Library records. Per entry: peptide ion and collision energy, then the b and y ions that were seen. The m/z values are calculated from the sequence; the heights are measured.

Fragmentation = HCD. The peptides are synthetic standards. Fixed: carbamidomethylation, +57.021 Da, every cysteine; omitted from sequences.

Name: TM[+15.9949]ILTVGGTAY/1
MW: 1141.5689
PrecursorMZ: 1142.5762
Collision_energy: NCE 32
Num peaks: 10
182.081 1 y1
249.090 100 b2
253.118 3 y2
362.174 95 b3
468.209 2 y5
475.258 21 b4
576.306 12 b5
668.325 2 y7
675.375 3 b6
732.396 2 b7

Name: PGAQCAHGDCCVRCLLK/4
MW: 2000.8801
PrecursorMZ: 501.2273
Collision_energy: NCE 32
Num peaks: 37
147.113 51 y1
155.081 16 b2
226.119 8 b3
260.197 10 y2
354.177 10 b4
361.656 11 b7++
390.166 3 b8++
447.680 9 b9++
473.221 10 y11+++
490.533 10 b13+++
514.208 8 b5
527.695 2 b10++
533.312 3 y4
543.876 61 b14+++
550.244 7 y13+++
554.775 18 y8++
581.571 49 b15+++
585.245 9 b6
592.930 9 y14+++
607.710 3 b11++
612.288 5 y9++
616.609 25 y15+++
619.266 7 b16+++
635.616 100 y16+++
640.799 47 y10++
689.413 4 y5
709.328 41 y11++
722.304 4 b7
735.295 3 b13++
744.847 18 y12++
815.310 17 b14++
824.862 33 y13++
871.853 23 b15++
888.892 12 y14++
894.352 3 b9
948.512 2 y7
1280.591 4 y10

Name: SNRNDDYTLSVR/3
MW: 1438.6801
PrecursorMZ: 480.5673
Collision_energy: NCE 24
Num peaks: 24
175.119 5 y1
202.082 2 b2
237.655 7 y4++
274.187 7 y2
288.179 9 y5++
294.130 3 b5++
351.644 19 b6++
358.183 2 b3
361.219 78 y3
369.711 4 y6++
433.175 7 b7++
472.226 3 b4
474.303 100 y4
483.699 17 b8++
540.241 1 b9++
575.351 87 y5
587.253 7 b5
619.810 4 y10++
676.831 2 y11++
702.280 56 b6
738.414 15 y6
853.441 2 y7
865.344 30 b7
966.391 15 b8